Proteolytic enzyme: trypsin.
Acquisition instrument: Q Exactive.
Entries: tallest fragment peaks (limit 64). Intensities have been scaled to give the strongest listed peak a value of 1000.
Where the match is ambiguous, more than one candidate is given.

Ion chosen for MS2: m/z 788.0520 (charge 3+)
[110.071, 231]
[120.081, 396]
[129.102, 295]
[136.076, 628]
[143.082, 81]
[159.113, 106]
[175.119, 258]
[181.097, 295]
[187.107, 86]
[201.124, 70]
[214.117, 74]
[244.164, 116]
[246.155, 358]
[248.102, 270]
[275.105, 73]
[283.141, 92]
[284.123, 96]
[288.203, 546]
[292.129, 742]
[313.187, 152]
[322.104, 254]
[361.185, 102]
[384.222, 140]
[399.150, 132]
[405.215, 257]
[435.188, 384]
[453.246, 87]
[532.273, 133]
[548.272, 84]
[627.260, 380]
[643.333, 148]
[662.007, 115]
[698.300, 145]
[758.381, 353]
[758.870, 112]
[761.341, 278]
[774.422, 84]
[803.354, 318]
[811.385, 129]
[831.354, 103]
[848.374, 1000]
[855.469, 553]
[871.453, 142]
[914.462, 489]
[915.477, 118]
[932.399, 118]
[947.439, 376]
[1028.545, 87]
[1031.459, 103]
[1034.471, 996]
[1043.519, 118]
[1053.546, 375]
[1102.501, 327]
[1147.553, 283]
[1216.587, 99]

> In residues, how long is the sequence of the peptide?
Residue count: 21.

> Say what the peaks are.
175.119,y1 +R
288.203,y2 +L
532.273,y4 +ED
761.341,y6 +ND
848.374,y7 +S
947.439,y8 +V
1034.471,y9 +S
1147.553,y10 +I
292.129,b2 +YQ
405.215,b3 +L
803.354,b7
1031.459,b9 +LD
1102.501,b10 +A
831.354,y7-NH3
275.105,b2-NH3
159.113,int. SV-CO
187.107,int. SV
201.124,int. IS
284.123,int. PGE
399.150,int. PGED
627.260,int. PGEDLD
136.076,imm(Y)

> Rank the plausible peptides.
YQLPGEDLDALISVSNDEDLR
Confidence in the match: 0.99

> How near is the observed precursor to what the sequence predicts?
Taking 788.0518 as the calculated m/z, the error equals +0.2 ppm.